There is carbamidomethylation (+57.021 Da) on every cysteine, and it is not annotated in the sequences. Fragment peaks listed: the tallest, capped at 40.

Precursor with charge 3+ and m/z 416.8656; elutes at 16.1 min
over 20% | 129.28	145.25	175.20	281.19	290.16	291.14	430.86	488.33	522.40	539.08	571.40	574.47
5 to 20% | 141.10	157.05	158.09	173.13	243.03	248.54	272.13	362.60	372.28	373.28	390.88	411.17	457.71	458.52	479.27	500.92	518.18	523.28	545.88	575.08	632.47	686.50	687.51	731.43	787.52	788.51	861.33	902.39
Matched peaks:
175.20,y1 +R
290.16,y2 +D
281.19,y4++ +RD
430.86,y7++ +ALD
488.33,y8++ +D
539.08,y9++ +T
574.47,y10++ +A
173.13,b2 +TA
157.05,y1-H2O
272.13,y2-H2O
145.25,a2
411.17,prec-H2O+++
Plausible peptides:
1. TATDALDRDDR | near certain
Formula: C48H81N17O22
Precursor error: +0.6 ppm
Explained intensity: 58%
Backbone bonds with an ion: 7 of 10
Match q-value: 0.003
Measured neutral mass: 1247.575 Da
Residues whose order the peaks leave open: A5-D7, R8-D9

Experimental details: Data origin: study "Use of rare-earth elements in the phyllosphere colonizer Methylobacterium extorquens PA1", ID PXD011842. Species sampled: Methylorubrum extorquens PA1. Conditions of this sample: strain: PA1; material: bacterial cells. The protein sample was treated with trypsin for digestion. Spectra from Orbitrap Fusion, fragmentation method HCD. Fragments were measured at unit resolution, so match them within 0.5 m/z.